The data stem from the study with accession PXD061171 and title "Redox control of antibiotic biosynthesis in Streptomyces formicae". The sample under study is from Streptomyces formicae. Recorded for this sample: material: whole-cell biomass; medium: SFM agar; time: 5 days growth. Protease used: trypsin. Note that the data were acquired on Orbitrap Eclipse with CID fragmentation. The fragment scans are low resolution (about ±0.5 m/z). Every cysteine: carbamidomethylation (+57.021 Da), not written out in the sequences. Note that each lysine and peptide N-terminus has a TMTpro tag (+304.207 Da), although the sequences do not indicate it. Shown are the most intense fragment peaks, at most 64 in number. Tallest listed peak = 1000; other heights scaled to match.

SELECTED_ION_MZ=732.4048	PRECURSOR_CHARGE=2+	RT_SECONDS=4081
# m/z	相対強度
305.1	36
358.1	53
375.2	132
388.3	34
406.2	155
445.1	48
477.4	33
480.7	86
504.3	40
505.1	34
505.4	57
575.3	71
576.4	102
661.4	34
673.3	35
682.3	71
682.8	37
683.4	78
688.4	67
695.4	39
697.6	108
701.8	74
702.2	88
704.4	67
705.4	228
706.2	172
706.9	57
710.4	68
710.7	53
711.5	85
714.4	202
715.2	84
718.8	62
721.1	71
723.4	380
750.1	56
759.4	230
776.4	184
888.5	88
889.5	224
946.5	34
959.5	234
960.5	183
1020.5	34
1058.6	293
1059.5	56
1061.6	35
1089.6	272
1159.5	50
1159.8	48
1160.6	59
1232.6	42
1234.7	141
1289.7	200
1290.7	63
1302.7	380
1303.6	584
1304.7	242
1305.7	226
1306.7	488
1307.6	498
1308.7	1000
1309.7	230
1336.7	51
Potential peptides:
#1 TVAEAIAEAER (99%)
Molecular formula: C56[13C]7H107N15[15N]2O22; Precursor error: -0.1 ppm; Bond coverage: 10 of 10; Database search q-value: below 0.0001; Observed mass: 1462.795 Da; Order taken from the database: none
Fragment assignments:
- y3-NH3, 358.1
- y3, 375.2
- b1, 406.2
- a2, 477.4
- y4, 504.3
- b2, 505.4
- y5, 575.3
- b3, 576.4
- y6, 688.4
- b4, 705.4
- precursor-H2O²⁺, 723.4
- y7, 759.4
- b5, 776.4
- y8, 888.5
- b6, 889.5
- y9, 959.5
- y10, 1058.6
- y10 iso1, 1059.5
- a8, 1061.6
- b8, 1089.6
- b9, 1160.6
- b10, 1289.7
- b10 iso1, 1290.7